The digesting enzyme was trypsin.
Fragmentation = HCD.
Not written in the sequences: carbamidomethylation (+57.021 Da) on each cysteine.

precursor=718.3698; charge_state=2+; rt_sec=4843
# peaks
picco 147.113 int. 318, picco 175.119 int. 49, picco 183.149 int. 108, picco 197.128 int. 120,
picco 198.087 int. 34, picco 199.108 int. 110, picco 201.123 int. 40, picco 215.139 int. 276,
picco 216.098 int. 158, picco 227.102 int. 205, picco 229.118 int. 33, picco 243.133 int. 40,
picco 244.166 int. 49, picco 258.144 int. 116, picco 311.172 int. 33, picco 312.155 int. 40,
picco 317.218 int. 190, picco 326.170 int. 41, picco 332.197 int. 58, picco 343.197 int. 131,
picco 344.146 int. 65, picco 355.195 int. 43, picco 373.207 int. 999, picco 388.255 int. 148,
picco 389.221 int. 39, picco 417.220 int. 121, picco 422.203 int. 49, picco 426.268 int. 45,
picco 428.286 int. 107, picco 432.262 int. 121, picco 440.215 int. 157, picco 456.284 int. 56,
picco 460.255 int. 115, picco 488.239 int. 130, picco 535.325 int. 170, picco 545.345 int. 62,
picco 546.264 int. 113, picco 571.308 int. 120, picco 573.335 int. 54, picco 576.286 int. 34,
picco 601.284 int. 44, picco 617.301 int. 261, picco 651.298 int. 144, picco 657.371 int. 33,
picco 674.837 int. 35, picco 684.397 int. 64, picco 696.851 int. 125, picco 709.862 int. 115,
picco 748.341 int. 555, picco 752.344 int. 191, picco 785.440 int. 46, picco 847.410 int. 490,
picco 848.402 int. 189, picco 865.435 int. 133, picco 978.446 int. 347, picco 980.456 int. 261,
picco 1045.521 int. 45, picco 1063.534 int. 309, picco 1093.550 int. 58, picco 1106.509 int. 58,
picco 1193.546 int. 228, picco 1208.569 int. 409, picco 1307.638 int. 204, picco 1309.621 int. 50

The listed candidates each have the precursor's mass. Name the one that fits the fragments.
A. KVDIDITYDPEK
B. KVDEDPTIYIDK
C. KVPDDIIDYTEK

Best fit: A

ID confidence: 99%
Peak identities: y1 (147.113), internal IT-H2O (197.128), internal PE-CO (199.108), internal DI-CO (201.123), internal IT (215.139), internal PE (227.102), internal DI (229.118), y2-H2O (258.144), b3-NH3 (326.170), b3 (343.197), internal DID (344.146), y3-H2O (355.195), y3 (373.207), a4 (428.286), b4 (456.284), y4 (488.239), b5 (571.308), y5 (651.298), b6 (684.397), p-NH3^2+ (709.862), y6 (752.344), b7 (785.440), y7-H2O (847.410), y7-NH3 (848.402), y7 (865.435), y8 (980.456), b9-H2O (1045.521), b9 (1063.534), y9 (1093.550), y10 (1208.569), y11 (1307.638)
Likely also present: ELSQMVMAEQNR [z=2] - y1 (175.119), b2 (243.133), y3 (417.220), y4 (546.264), y5 (617.301), y6 (748.341), y8 (978.446), y9 (1106.509), y10 (1193.546)